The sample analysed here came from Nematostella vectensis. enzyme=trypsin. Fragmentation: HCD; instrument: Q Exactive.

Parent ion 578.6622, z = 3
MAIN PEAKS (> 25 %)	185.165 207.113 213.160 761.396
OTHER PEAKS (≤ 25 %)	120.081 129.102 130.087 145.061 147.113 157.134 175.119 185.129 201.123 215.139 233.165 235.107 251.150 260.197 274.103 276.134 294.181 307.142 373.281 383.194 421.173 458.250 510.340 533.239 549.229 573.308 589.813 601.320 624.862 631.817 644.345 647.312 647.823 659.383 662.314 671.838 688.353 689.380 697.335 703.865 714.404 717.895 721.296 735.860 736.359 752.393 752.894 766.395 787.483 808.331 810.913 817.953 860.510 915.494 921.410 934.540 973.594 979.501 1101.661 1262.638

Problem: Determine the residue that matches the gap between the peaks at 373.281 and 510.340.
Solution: Difference 137.059, in line with histidine (H) (residue mass 137.059).

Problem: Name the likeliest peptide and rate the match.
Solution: VLSGEFQIVNHHLLK
How sure: 0.99

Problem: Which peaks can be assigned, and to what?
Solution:
* 120.081 = F immonium
* 129.102 = y1-18
* 130.087 = y1-17
* 145.061 = internal-SG
* 147.113 = y1
* 185.165 = a2
* 201.123 = internal-LS
* 213.160 = b2
* 251.150 = internal-HL
* 260.197 = y2
* 274.103 = internal-SGE
* 276.134 = internal-FQ
* 373.281 = y3
* 421.173 = internal-SGEF
* 510.340 = y4
* 624.862 = y10^2+
* 689.380 = y11^2+
* 717.895 = y12^2+
* 752.894 = y13-17^2+
* 817.953 = y14^2+
* 860.510 = y7
* 973.594 = y8
* 1101.661 = y9

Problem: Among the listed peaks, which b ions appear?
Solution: b2.

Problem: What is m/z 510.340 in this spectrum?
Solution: You are looking at y4 at m/z 510.340, which corresponds to the last 4 residues (HLLK), charge 1+.

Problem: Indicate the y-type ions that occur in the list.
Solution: y1, y2, y3, y4, y7, y8, y9, y10, y11, y12 and y14.

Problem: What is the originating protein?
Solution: Ribonucleoside-diphosphate reductase (NEMVEDRAFT_v1g158066, A7RFW8), residues 642 to 656.